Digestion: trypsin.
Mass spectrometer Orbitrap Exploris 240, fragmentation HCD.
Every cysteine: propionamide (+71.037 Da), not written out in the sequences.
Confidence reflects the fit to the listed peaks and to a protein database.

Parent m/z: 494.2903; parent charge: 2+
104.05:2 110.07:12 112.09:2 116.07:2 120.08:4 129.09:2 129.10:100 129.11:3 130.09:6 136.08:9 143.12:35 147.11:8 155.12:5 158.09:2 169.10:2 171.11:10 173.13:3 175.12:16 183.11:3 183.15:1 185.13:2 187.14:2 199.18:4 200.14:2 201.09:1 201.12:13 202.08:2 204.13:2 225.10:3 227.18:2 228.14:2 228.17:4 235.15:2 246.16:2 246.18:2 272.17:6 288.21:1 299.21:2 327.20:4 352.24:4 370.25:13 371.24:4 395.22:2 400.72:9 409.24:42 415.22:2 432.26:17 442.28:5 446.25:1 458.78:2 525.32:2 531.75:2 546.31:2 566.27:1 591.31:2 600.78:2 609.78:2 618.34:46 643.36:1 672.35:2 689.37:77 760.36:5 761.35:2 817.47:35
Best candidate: AVKAWSVAR [confident]
Chemical formula: C45H74N14O11; Mass error: -0.1 ppm; Intensity explained: 58%; Backbone bonds with an ion: 8 of 8; Observed mass: 986.566 Da
Peak assignments: 112.09 R-NH3 immonium; 129.11 R immonium; 143.12 a2; 158.09 y1-NH3; 171.11 b2; 175.12 y1; 200.14 internal-KA; 228.17 internal-VK; 246.16 y2; 299.21 b3; 352.24 b4-H2O; 370.25 b4; 400.72 y7-NH3 2+; 409.24 y7 2+; 432.26 y4; 458.78 y8 2+; 618.34 y5; 643.36 b6; 672.35 y6-NH3; 689.37 y6; 817.47 y7